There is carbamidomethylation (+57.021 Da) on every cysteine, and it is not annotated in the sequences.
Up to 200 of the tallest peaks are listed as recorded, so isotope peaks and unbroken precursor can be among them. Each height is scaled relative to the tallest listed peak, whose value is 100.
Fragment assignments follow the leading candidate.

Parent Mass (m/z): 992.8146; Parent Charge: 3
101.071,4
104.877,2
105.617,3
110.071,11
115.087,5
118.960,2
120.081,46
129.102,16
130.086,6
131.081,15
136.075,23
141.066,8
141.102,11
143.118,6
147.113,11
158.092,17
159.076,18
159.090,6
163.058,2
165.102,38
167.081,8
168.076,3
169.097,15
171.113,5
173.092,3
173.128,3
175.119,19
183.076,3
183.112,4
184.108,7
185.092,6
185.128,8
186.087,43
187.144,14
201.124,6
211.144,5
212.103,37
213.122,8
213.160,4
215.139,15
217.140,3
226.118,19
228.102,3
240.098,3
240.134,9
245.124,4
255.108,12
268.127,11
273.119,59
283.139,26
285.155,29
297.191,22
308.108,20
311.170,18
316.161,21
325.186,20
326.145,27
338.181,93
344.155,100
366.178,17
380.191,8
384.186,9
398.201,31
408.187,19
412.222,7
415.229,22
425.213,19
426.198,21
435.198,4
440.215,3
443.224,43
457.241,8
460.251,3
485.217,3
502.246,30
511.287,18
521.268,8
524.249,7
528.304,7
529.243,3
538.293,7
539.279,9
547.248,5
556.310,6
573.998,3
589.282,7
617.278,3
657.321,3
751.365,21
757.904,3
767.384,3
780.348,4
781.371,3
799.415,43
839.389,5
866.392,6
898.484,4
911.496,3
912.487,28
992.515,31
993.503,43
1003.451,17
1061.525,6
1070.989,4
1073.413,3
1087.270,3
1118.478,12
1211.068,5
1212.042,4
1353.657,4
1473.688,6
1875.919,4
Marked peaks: imm(H) (110.071); a2 (131.081); imm(Y) (136.075); b2-H2O (141.066); internal-AV-CO (143.118); y1-NH3 (158.092); b2 (159.076); internal-AV (171.113); internal-AT (173.092); y1 (175.119); internal-PN-CO (184.108); internal-LA (185.128); internal-AN (186.087); internal-TL-CO (187.144); internal-LP (211.144); internal-PN (212.103); internal-VL (213.160); internal-TL (215.139); a3 (245.124); b3-H2O (255.108); b3 (273.119); internal-PNA (283.139); internal-NAV (285.155); a4 (316.161); internal-LPN (325.186); b4-H2O (326.145); y2 (338.181); b4 (344.155); internal-IDH (366.178); internal-PNAT (384.186); a5 (415.229); b5-H2O (425.213); b5-NH3 (426.198); y3-H2O (435.198); b5 (443.224); y4 (524.249); b6-H2O (538.293); b6-NH3 (539.279); internal-PNATY (547.248); b6 (556.310); y6 (751.365); y7 (866.392); y8 (1003.451); y9 (1118.478); y21²⁺ (1211.068); y12 (1473.688)
Sequence: SANAVLPNATYSVNTLEIDHDNLADYR
Confidence: confident
Other possibilities: nothing close
Formula: C128H198N36O46 | Calculated mass: 2975.4261 Da | Explained intensity: 57% | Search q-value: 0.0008 | Stretches of unproven order: S1-A2, P7-T15, L16-I18, N22-L23, A24-D25

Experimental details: The protease used was trypsin. Measured on Q Exactive. Fragments with a clear isotope pattern were recalculated as singly charged ions.